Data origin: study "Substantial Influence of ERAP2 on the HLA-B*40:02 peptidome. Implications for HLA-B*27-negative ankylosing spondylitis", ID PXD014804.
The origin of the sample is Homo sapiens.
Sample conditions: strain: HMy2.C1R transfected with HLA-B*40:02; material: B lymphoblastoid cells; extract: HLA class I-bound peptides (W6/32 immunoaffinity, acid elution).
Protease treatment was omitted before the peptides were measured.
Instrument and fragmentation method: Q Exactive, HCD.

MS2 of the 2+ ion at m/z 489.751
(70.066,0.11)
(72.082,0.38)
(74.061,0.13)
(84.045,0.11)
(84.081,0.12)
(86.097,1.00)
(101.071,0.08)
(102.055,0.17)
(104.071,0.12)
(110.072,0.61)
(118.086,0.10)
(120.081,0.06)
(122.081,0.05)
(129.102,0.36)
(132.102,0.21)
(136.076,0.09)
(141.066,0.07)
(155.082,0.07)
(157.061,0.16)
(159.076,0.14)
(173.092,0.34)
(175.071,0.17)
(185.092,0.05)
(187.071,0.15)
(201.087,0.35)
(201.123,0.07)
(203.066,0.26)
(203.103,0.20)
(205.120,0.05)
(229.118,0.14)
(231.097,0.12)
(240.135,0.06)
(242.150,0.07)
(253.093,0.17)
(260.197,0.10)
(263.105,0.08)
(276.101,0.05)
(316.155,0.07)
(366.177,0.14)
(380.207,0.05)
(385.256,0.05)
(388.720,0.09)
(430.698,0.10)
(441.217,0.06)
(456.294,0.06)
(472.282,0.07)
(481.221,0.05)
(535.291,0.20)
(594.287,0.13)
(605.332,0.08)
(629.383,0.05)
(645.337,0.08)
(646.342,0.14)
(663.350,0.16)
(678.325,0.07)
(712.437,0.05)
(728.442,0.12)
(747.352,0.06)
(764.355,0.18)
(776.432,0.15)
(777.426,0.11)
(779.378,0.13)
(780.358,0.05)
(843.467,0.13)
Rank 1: SDLQM(ox)QKI (confident)
Molecular formula: C40H71N11O15S | Matched intensity: 30% | Cleavages seen: 5 of 7 | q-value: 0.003 | Source protein: Probable rRNA-processing protein EBP2 (EBNA1BP2, Q99848) | Protein's organism: Homo sapiens | Stretches of unproven order: S1-D2, M5-Q6
Annotated peaks:
Imm-Q-NH3 84.045
Imm-K-NH3 84.081
Imm-L/I 86.097
Imm-Q 101.071
y1 132.102
a2 175.071
b2 203.066
y2 260.197
y6-NH3^2 380.207
y6^2 388.720
y4 535.291
y5 663.350
y6-CH4SO 712.437
y6 776.432